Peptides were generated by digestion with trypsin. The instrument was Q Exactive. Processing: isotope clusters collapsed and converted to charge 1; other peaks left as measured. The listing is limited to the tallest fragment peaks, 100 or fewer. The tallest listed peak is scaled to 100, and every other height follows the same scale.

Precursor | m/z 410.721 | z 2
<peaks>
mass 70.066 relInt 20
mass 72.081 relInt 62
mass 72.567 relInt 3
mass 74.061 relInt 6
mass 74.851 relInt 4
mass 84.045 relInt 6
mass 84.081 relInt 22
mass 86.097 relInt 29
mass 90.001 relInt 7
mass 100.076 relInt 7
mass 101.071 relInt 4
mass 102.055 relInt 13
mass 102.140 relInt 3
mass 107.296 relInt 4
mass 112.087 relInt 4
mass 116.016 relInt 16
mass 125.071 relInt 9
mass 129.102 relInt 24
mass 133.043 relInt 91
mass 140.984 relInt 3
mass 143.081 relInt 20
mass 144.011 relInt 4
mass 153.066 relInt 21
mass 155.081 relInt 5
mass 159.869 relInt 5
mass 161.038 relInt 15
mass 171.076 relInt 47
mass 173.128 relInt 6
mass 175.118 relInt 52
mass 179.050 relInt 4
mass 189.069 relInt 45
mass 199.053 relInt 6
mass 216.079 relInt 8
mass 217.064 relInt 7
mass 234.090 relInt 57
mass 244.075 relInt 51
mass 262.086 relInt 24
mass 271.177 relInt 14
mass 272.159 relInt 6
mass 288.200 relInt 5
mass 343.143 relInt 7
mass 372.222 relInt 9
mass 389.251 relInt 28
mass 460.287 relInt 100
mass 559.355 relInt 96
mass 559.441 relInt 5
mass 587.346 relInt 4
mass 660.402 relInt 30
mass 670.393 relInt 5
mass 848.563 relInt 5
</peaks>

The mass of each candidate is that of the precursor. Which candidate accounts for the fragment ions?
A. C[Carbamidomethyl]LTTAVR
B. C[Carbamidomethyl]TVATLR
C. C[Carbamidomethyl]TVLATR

Option B.

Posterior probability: 99%
Matched peaks: Imm-V at 72.08, Imm-T at 74.06, Imm-L/I at 86.10, Imm-R-NH3 at 112.09, a1 at 133.04, y1 at 175.12, a2 at 234.09, b2-H2O at 244.08, b2 at 262.09, y2-NH3 at 271.18, TVA internal at 272.16, y2 at 288.20, b3-H2O at 343.14, y3-NH3 at 372.22, y3 at 389.25, y4 at 460.29, y5 at 559.36, y6 at 660.40